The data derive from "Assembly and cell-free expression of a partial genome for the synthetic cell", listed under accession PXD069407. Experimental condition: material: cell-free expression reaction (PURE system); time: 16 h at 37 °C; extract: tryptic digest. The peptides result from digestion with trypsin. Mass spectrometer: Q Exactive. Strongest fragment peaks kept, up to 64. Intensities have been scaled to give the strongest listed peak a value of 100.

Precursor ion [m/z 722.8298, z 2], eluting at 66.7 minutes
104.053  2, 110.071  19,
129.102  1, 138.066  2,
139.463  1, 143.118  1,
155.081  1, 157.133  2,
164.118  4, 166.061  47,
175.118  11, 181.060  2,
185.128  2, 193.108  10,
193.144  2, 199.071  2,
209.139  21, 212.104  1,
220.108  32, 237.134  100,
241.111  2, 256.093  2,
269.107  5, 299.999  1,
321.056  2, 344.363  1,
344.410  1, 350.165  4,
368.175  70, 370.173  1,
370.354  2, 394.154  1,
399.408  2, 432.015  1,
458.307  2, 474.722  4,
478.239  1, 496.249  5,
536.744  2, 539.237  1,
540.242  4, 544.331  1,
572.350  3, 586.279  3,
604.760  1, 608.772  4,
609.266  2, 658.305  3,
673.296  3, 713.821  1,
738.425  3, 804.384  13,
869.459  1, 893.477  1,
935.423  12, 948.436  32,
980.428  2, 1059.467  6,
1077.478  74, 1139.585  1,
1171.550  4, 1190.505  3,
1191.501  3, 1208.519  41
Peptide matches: {"VHMPC[Glutathione]NGILR": "90%"}
Molecular formula: C58H97N19O18S3; Precursor mass error: +2.0 ppm; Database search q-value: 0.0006
Fragment matches:
  175.12 y1
  458.31 y4
  572.35 y5
  980.43 y6
  1077.48 y7
  539.24 y7++
  1208.52 y8
  604.76 y8++
  673.30 y9++
  237.13 b2
  368.18 b3
  1191.50 y8-NH3
  350.17 b3-H2O
  209.14 a2
  713.82 precursor-H2O++
  241.11 internal HM-CO
  269.11 internal HM
  104.05 M immonium
  110.07 H immonium